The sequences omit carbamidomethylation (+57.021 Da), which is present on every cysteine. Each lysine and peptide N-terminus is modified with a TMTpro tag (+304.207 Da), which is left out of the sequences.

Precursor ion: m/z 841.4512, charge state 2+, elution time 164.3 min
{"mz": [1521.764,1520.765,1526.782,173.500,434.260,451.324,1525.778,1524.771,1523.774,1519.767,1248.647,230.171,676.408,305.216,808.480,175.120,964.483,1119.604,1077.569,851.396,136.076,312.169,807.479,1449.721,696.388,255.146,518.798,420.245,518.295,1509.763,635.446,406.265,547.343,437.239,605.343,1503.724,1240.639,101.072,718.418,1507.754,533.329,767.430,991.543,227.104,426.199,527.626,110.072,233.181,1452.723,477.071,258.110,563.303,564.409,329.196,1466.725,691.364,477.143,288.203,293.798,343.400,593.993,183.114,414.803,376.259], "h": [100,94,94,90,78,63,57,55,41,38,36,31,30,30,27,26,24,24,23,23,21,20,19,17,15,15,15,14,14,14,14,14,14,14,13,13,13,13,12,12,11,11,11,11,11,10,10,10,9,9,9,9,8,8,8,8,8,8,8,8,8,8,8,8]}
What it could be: {"EEQCILYLGPR": 0.99}
Modifications: only the fixed ones
Molecular formula: C68[13C]7H121N17[15N]2O22S
Intensity explained: 28%
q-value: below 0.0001
Protein match: Peptidyl-prolyl cis-trans isomerase FKBP5 (Fkbp5, Q64378)
Organism: Mus musculus
Observed mass: 1680.888 Da
Stretches of unproven order: G9-P10
Ions assigned:
| m/z | ion |
|---|---|
| 434.26 | b1+ |
| 1248.65 | y10+ |
| 305.22 | tag ion |
| 175.12 | y1+ |
| 964.48 | b5+ |
| 1119.60 | y9+ |
| 1077.57 | b6+ |
| 851.40 | b4+ |
| 136.08 | Y immonium |
| 312.17 | y3-NH3+ |
| 255.15 | y2-NH3+ |
| 406.27 | a1+ |
| 605.34 | y5+ |
| 1240.64 | b7+ |
| 101.07 | Q immonium |
| 718.42 | y6+ |
| 991.54 | y8+ |
| 563.30 | b2+ |
| 329.20 | y3+ |
| 691.36 | b3+ |

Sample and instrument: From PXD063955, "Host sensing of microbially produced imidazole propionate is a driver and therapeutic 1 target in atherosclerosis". Derived from Mus musculus. The sample was digested using trypsin. Instrument: Orbitrap Fusion (fragmentation by HCD).